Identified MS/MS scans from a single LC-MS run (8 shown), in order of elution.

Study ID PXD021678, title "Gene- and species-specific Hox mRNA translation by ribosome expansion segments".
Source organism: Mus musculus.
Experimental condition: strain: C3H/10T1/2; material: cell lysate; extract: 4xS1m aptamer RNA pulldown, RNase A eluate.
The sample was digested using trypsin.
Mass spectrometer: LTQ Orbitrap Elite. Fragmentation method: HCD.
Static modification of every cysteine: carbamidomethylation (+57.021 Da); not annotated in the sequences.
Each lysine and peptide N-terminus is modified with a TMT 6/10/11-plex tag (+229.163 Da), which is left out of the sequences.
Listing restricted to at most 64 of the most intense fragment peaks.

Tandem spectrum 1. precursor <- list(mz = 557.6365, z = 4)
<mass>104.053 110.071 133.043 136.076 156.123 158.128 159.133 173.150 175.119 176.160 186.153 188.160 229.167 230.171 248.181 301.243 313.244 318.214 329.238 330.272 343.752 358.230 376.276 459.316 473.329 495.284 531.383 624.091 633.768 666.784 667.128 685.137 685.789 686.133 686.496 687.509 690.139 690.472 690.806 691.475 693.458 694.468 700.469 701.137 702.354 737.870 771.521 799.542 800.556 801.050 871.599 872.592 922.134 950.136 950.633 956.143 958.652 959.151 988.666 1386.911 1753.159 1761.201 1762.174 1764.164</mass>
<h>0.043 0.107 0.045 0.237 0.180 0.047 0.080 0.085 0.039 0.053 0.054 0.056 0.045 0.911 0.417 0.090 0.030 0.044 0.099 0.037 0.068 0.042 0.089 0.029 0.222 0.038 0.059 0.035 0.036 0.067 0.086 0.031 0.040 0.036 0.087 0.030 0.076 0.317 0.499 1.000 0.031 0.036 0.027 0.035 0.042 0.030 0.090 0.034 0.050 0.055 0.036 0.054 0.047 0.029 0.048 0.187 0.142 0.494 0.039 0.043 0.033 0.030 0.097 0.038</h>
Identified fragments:
y1 +K	376.276
y2 +P	473.329
y4 2+ +SK	459.316
y5 +A	988.666
y8 2+ +PVK	771.521
y9 3+ +K	633.768
b1 +V	329.238
b2 +K	686.496
b2 2+	343.752
b7-H2O 2+	690.472
a1	301.243
intact tag	230.171
Peptide call: VKPVKASKPK
Estimated probability: 99%
Competing matches: n/a
Modifications: only the fixed ones
Theoretical neutral mass: 2226.5166 Da
Backbone bonds with an ion: 6 of 9

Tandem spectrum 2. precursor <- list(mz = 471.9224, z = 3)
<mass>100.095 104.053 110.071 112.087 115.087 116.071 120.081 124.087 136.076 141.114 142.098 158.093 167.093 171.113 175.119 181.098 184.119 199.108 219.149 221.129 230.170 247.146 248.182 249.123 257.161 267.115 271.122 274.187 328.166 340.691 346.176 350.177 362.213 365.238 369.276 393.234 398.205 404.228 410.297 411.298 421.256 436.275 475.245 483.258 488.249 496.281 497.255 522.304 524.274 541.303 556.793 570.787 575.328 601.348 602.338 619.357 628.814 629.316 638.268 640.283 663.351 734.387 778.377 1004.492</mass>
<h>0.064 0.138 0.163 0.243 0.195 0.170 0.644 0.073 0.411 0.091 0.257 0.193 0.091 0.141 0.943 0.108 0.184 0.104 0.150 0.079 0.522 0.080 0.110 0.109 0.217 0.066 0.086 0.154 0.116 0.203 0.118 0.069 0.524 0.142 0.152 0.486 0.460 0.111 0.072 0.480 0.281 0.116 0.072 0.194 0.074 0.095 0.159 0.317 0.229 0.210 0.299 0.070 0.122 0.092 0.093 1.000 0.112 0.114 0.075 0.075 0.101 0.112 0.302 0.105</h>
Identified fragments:
y1 +R	175.119
y2 +V	274.187
y3 +F	421.256
y4 +T	522.304
y5 +P	619.357
y6 +D	734.387
b1 +Y	393.234
b2 +M	524.274
b3 2+ +R	340.691
b4 2+ +D	398.205
b6 2+ +PT	497.255
b7 2+ +F	570.787
y1-NH3	158.093
y2-NH3	257.161
y3-NH3	404.228
y5-H2O	601.348
y8-NH3	1004.492
b3-NH3	663.351
b4-NH3	778.377
b6-H2O 2+	488.249
a1	365.238
a2	496.281
PT-CO internal	171.113
PT-H2O internal	181.098
PT internal	199.108
FV-CO internal	219.149
TF-CO internal	221.129
FV internal	247.146
TF internal	249.123
PTF-H2O internal	328.166
PTF internal	346.176
immonium M	104.053
immonium R-NH3	112.087
immonium F	120.081
immonium Y	136.076
intact tag	230.170
Peptide call: YMRDPTFVR
Estimated probability: 99%
Competing matches: n/a
Modifications: only the fixed ones
Theoretical neutral mass: 1412.7437 Da
Backbone bonds with an ion: 8 of 8

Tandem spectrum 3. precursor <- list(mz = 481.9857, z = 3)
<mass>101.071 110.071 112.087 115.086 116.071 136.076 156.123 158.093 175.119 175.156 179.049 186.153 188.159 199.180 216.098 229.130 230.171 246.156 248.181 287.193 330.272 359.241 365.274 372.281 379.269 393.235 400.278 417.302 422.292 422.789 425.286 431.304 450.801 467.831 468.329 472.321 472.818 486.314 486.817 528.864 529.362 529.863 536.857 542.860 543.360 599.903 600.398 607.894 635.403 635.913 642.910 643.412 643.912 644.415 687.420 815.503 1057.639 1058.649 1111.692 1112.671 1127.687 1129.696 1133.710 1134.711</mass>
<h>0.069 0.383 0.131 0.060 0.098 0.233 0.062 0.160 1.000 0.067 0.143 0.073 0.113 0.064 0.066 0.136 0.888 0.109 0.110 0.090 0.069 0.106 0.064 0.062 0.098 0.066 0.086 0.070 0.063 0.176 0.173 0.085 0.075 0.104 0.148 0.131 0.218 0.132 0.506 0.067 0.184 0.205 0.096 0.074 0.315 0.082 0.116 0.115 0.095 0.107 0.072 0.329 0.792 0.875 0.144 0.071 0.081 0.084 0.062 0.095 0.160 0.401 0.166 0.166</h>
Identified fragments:
y1 +R	175.119
y2 +A	246.156
y3 +I	359.241
y4 +L	472.321
y6 +SQ	687.420
b1 +G	287.193
b2 +L	400.278
b3 2+ +K	379.269
b4 2+ +S	422.789
b5 2+ +Q	486.817
b6 2+ +L	543.360
b7 2+ +I	599.903
y1-NH3	158.093
y2-NH3	229.130
a2	372.281
immonium Q	101.071
immonium R-NH3	112.087
intact tag	230.171
Peptide call: GLKSQLIAR
Estimated probability: 99%
Competing matches: n/a
Modifications: only the fixed ones
Theoretical neutral mass: 1442.9339 Da
Backbone bonds with an ion: 8 of 8
Protein: Cell division cycle and apoptosis regulator protein 1 (Ccar1, Q8CH18)
Location: 654-662

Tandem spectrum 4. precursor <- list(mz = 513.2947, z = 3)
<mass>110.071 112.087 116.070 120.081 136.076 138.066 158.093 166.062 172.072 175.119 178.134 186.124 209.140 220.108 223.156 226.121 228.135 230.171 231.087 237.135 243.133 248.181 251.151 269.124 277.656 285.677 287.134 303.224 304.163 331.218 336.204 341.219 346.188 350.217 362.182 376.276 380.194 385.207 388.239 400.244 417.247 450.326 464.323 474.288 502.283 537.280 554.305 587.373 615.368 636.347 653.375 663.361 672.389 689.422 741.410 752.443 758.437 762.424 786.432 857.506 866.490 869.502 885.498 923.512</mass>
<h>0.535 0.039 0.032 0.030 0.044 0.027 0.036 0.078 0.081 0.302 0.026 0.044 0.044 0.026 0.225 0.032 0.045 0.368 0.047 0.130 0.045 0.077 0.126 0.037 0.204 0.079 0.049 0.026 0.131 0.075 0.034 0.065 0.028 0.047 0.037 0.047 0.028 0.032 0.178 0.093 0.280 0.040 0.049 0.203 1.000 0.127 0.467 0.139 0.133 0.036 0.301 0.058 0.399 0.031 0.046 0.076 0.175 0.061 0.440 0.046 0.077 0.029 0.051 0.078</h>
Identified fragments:
y1 +R	175.119
y2 +E	304.163
y3 +I	417.247
y4 +H	554.305
y4 2+	277.656
y5 +V	653.375
y6 +V	752.443
y7 +N	866.490
y8 +G	923.512
b1 +T	331.218
b2 +G	388.239
b3 +N	502.283
b4 +L	615.368
b5 +G	672.389
b6 +N	786.432
b7 +V	885.498
y1-NH3	158.093
y2-NH3	287.134
y4-NH3	537.280
y5-NH3	636.347
a1	303.224
a3	474.288
a4	587.373
a6	758.437
a7	857.506
GN internal	172.072
VH-CO internal	209.140
HI-CO internal	223.156
NL internal	228.135
VH internal	237.135
IE internal	243.133
HI internal	251.151
VVH internal	336.204
VHI internal	350.217
HIE-H2O internal	362.182
HIE internal	380.194
immonium H	110.071
immonium R-NH3	112.087
intact tag	230.171
Peptide call: TGNLGNVVHIER
Estimated probability: 99%
Competing matches: n/a
Modifications: only the fixed ones
Theoretical neutral mass: 1536.8575 Da
Backbone bonds with an ion: 11 of 11
Protein: Ribosomal protein eL22-like 1 (Rpl22l1, Q9D7S7)
Location: 48-59

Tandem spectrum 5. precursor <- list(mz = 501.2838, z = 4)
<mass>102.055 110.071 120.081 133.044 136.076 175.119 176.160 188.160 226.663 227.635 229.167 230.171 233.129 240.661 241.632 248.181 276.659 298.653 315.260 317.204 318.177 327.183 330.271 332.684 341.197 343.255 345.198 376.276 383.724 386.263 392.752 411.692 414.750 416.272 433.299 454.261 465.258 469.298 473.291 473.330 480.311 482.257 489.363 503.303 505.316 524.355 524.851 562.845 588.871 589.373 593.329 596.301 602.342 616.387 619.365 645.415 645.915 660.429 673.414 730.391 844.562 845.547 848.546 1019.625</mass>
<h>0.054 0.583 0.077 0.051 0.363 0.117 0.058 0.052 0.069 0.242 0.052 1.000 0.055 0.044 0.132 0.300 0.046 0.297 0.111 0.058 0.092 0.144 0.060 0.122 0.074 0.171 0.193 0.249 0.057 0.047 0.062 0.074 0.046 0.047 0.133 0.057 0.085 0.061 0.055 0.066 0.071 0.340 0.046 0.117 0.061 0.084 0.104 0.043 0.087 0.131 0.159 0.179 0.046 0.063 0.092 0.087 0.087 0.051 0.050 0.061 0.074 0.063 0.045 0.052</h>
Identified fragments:
y1 +K	376.276
y2 +E	505.316
y3 +N	619.365
b3 2+ +ANH	276.659
b4 2+ +T	327.183
b5 2+ +I	383.724
b6 2+ +Y	465.258
y3-NH3	602.342
y5-H2O 2+	414.750
b4-H2O 2+	318.177
immonium E	102.055
immonium H	110.071
immonium Y	136.076
intact tag	230.171
Peptide call: ANHTIYINNLNEK
Estimated probability: 99%
Competing matches: n/a
Modifications: only the fixed ones
Theoretical neutral mass: 2001.1049 Da
Backbone bonds with an ion: 7 of 12
Protein: U1 small nuclear ribonucleoprotein A (Snrpa, Q62189)
Location: 14-26

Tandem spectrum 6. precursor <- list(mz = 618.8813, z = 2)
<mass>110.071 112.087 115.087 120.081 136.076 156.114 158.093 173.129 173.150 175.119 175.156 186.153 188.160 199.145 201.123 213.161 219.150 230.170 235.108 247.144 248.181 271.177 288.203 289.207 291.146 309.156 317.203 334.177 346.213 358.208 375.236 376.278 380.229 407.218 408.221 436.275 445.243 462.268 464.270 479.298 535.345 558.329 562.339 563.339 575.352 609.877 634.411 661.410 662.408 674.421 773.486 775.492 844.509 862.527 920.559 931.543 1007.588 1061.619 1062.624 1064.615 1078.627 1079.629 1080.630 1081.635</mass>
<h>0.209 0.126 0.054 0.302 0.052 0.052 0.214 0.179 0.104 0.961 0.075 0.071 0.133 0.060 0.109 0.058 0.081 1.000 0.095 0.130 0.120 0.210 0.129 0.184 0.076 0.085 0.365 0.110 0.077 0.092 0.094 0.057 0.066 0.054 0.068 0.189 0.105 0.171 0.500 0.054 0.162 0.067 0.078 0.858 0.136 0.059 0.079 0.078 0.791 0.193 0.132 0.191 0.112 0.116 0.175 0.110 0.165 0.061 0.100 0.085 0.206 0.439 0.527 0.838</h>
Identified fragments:
y1 +R	175.119
y2 +L	288.203
y3 +S	375.236
y4 +S	462.268
y5 +L	575.352
y6 +V	674.421
y7 +V	773.486
y8 +F	920.559
b1 +S	317.203
b2 +F	464.270
b3 +V	563.339
b4 +V	662.408
b5 +L	775.492
b6 +S	862.527
y1-NH3	158.093
y2-NH3	271.177
y3-NH3	358.208
y4-NH3	445.243
y5-NH3	558.329
b6-H2O	844.509
b7-H2O	931.543
a1	289.207
a2	436.275
a3	535.345
a4	634.411
precursor-H2O 2+	609.877
LS-CO internal	173.129
VV internal	199.145
LS internal	201.123
VL internal	213.161
FV-CO internal	219.150
FV internal	247.144
FVV internal	346.213
immonium R-NH3	112.087
immonium F	120.081
intact tag	230.170
Peptide call: SFVVLSSLR
Estimated probability: 99%
Competing matches: n/a
Modifications: only the fixed ones
Theoretical neutral mass: 1235.7441 Da
Backbone bonds with an ion: 8 of 8
Protein: Zinc finger protein 668 (Znf668, Q8K2R5)
Location: 400-408

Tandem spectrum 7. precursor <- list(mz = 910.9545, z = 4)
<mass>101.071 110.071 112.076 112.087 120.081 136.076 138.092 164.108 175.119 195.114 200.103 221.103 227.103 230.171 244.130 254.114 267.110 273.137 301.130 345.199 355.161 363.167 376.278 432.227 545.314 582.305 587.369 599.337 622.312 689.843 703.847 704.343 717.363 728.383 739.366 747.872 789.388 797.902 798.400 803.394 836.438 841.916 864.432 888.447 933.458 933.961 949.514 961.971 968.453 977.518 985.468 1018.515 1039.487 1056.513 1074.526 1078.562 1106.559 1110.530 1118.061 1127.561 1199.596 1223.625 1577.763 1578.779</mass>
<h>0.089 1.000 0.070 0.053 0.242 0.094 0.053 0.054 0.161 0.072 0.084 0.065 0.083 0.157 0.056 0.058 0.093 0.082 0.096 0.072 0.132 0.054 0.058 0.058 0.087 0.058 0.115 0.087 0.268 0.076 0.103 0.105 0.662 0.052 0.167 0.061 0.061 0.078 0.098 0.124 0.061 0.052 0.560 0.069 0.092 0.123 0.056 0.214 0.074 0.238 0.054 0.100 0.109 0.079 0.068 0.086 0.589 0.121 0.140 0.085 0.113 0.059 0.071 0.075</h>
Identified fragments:
y1 +R	175.119
y6	599.337
y7 +E	728.383
y11	1056.513
y12 +A	1127.561
y16 2+	797.902
y19 2+ +PSS	933.458
y20 2+ +G	961.971
y21 2+ +L	1018.515
y23 2+ +AQ	1118.061
y24 2+ +Y	1199.596
b1 +D	345.199
b2 +S	432.227
b3 +L	545.314
b5 +GD	717.363
b6 +F	864.432
b7 +I	977.518
b8 +E	1106.559
b9 2+ +H	622.312
b10 2+ +Y	703.847
b11 2+ +A	739.366
b12 2+ +Q	803.394
b14 2+ +LG	888.447
y6-NH3	582.305
y10-NH3	968.453
y11-NH3	1039.487
y12-NH3	1110.530
y13-NH3	1223.625
y16-NH3	1577.763
y16-NH3 2+	789.388
a6	836.438
a8	1078.562
AQ internal	200.103
PE internal	227.103
EH internal	267.110
HY-CO internal	273.137
HY internal	301.130
PEQ internal	355.161
YAQ internal	363.167
immonium Q	101.071
immonium H	110.071
immonium R-NH3	112.087
immonium F	120.081
immonium Y	136.076
intact tag	230.171
b10 2+ isotope	704.343
y16 2+ isotope	798.400
y19 2+ isotope	933.961
y16-NH3 isotope	1578.779
Peptide call: DSLGDFIEHYAQLGPSSPEQLAAGAEEGGGPRR
Estimated probability: 99%
Competing matches: n/a
Modifications: only the fixed ones
Theoretical neutral mass: 3639.7757 Da
Backbone bonds with an ion: 19 of 32
Protein: Transcriptional regulator protein Pur-beta (Purb, O35295)
Location: 97-129

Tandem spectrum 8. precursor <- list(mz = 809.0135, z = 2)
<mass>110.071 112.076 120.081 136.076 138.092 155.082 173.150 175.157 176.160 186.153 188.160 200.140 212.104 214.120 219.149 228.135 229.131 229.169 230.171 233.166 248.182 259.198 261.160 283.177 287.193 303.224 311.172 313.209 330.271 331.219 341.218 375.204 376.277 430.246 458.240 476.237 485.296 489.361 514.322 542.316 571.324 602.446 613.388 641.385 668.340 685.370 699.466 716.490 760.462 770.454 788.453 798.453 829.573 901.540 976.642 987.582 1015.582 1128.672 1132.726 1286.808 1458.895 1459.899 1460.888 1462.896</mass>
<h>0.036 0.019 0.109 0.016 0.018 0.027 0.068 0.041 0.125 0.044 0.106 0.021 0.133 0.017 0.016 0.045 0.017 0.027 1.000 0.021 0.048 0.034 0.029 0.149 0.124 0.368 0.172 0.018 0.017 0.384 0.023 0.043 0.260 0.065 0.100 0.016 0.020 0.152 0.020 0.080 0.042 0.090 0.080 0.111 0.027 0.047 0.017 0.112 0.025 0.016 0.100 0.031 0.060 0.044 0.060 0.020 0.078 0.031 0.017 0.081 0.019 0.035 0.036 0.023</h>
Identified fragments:
y1 +K	376.277
y2 +L	489.361
y3 +L	602.446
y4 +N	716.490
y5 +L	829.573
y6 +F	976.642
y8 +GV	1132.726
y10 +PG	1286.808
b1 +T	331.219
b3 +PG	485.296
b4 +G	542.316
b5 +V	641.385
b6 +F	788.453
b7 +L	901.540
b8 +N	1015.582
b9 +L	1128.672
y4-NH3	699.466
a1	303.224
a4	514.322
a5	613.388
a6	760.462
a8	987.582
PG internal	155.082
LN-CO internal	200.140
PGG internal	212.104
GGV internal	214.120
LN internal	228.135
FL-CO internal	233.166
FL internal	261.160
PGGV internal	311.172
LNL internal	341.218
FLN internal	375.204
PGGVF internal	458.240
PGGVFL internal	571.324
immonium F	120.081
intact tag	230.171
Peptide call: TPGGVFLNLLK
Estimated probability: 99%
Competing matches: n/a
Modifications: only the fixed ones
Theoretical neutral mass: 1616.0067 Da
Backbone bonds with an ion: 9 of 10
Protein: Phosphorylated adapter RNA export protein (Phax, Q9JJT9)
Location: 275-285